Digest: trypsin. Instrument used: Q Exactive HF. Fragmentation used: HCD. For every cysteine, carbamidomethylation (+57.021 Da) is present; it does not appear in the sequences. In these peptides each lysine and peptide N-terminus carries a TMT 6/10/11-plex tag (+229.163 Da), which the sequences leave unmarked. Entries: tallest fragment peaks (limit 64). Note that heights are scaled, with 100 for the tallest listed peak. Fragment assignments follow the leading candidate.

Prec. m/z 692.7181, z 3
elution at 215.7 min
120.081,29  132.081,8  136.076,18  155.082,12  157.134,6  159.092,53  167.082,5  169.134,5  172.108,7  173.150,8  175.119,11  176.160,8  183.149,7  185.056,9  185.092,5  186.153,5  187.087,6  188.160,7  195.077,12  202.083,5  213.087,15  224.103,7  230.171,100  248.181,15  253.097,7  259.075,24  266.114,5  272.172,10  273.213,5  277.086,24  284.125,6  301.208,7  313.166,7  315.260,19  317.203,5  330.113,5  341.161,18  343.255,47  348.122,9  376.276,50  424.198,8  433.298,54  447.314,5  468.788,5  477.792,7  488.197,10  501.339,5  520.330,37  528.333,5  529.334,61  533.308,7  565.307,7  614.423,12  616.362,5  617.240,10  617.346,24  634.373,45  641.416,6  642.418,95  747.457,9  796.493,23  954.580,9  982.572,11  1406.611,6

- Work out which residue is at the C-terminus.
  K, that is, lysine.

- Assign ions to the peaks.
  376.276 is y1 +K | 433.298 is y2 +G | 520.330 is y3 +S | 634.373 is y4 +N | 747.457 is y5 +I | 343.255 is b1 +I | 529.334 is b2 +W | 642.418 is b3 +L | 796.493 is b5 +PG | 982.572 is b6 +W | 616.362 is y4-H2O | 617.346 is y4-NH3 | 315.260 is a1 | 501.339 is a2 | 614.423 is a3 | 954.580 is a6 | 155.082 is int PG | 202.083 is int NS | 259.075 is int M(ox)E-H2O | 277.086 is int M(ox)E | 330.113 is int M(ox)EA-H2O | 341.161 is int PGW | 348.122 is int M(ox)EA | 488.197 is int PGWM(ox) | 617.240 is int PGWM(ox)E | 159.092 is imm W | 230.171 is whole tag

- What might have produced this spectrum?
  IWLPGWM(ox)EAINSGK
Confidence in the match: 0.99

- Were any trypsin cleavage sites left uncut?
  Missed cleavages: none.

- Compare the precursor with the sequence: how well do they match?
  Error in ppm: +2.2 (calculated m/z 692.7166).